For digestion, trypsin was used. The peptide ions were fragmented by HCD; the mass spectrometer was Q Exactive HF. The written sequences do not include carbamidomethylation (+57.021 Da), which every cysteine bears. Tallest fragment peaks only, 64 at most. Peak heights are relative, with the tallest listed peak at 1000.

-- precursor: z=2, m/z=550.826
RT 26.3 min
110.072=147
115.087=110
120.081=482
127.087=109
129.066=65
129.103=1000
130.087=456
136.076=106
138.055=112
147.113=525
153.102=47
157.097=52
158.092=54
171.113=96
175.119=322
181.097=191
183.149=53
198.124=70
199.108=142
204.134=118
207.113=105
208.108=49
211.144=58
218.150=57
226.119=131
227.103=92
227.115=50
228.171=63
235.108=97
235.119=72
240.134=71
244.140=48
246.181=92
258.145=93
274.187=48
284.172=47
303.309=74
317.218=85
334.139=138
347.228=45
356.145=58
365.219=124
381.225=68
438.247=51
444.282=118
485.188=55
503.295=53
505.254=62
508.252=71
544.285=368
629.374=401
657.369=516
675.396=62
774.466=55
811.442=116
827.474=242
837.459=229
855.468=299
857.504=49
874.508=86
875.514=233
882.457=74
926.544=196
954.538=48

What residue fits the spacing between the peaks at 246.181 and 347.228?
The step is 101.047; threonine (T) has residue mass 101.048 and matches it.

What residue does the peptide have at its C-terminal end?
That is lysine (K).

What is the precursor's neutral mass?
1099.637 Da, which is the difference m/z − 1.00728 multiplied by 2.

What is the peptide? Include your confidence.
SRVSNLPTVK (confidence 0.99)

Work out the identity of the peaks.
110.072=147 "unassigned"
115.087=110 "unassigned"
120.081=482 "unassigned"
127.087=109 "unassigned"
129.066=65 "unassigned"
129.103=1000 "y1-H2O"
130.087=456 "y1-NH3"
136.076=106 "unassigned"
138.055=112 "unassigned"
147.113=525 "y1"
153.102=47 "unassigned"
157.097=52 "unassigned"
158.092=54 "unassigned"
171.113=96 "unassigned"
175.119=322 "unassigned"
181.097=191 "unassigned"
183.149=53 "unassigned"
198.124=70 "unassigned"
199.108=142 "unassigned"
204.134=118 "unassigned"
207.113=105 "unassigned"
208.108=49 "unassigned"
211.144=58 "unassigned"
218.150=57 "unassigned"
226.119=131 "unassigned"
227.103=92 "unassigned"
227.115=50 "b2-NH3"
228.171=63 "y2-H2O"
235.108=97 "unassigned"
235.119=72 "unassigned"
240.134=71 "unassigned"
244.140=48 "b2"
246.181=92 "y2"
258.145=93 "unassigned"
274.187=48 "unassigned"
284.172=47 "unassigned"
303.309=74 "unassigned"
317.218=85 "unassigned"
334.139=138 "unassigned"
347.228=45 "y3"
356.145=58 "unassigned"
365.219=124 "unassigned"
381.225=68 "unassigned"
438.247=51 "unassigned"
444.282=118 "y4"
485.188=55 "unassigned"
503.295=53 "unassigned"
505.254=62 "unassigned"
508.252=71 "unassigned"
544.285=368 "b5"
629.374=401 "a6"
657.369=516 "b6"
675.396=62 "unassigned"
774.466=55 "unassigned"
811.442=116 "unassigned"
827.474=242 "a8"
837.459=229 "b8-H2O"
855.468=299 "b8"
857.504=49 "y8"
874.508=86 "unassigned"
875.514=233 "unassigned"
882.457=74 "unassigned"
926.544=196 "a9"
954.538=48 "b9"

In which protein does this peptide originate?
Glutathione S-transferase A3 (Gsta3, P30115), residues 186 to 195.

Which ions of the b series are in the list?
b2, b5, b6, b8 and b9.